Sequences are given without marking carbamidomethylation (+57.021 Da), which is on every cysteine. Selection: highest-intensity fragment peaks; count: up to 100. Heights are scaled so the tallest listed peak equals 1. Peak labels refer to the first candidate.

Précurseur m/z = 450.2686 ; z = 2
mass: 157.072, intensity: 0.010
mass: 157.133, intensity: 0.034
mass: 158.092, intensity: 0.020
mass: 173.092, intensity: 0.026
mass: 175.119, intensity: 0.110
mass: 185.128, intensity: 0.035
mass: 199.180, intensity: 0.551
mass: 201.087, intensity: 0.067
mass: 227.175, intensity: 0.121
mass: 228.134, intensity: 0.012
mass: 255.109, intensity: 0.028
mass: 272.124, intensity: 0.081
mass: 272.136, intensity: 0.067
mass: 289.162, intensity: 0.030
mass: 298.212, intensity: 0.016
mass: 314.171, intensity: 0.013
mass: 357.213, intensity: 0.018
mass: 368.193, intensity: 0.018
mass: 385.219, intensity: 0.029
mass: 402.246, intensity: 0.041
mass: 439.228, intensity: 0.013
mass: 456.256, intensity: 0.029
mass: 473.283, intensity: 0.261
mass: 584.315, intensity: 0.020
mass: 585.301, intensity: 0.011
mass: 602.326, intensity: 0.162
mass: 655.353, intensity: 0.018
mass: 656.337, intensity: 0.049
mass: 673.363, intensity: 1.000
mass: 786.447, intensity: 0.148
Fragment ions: y1 (175.119), y2 (289.162), y3 (402.246), y4 (473.283), y5 (602.326), y6 (673.363), y7 (786.447), b2 (227.175), b3 (298.212), y1-NH3 (158.092), y2-NH3 (272.136), y3-NH3 (385.219), y4-NH3 (456.256), y5-H2O (584.315), y5-NH3 (585.301), y6-H2O (655.353), y6-NH3 (656.337), a2 (199.180), int. IA-CO (157.133), int. AE-CO (173.092), int. IA (185.128), int. AE (201.087), int. LN (228.134), int. AEA (272.124), int. IAE (314.171)
Match: IIAEALNR, 0.99
Modifications: none
Error: -1.1 ppm
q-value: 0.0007
Observed mass: 898.523 Da

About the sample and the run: The digestion used trypsin. Which instrument? Orbitrap Fusion.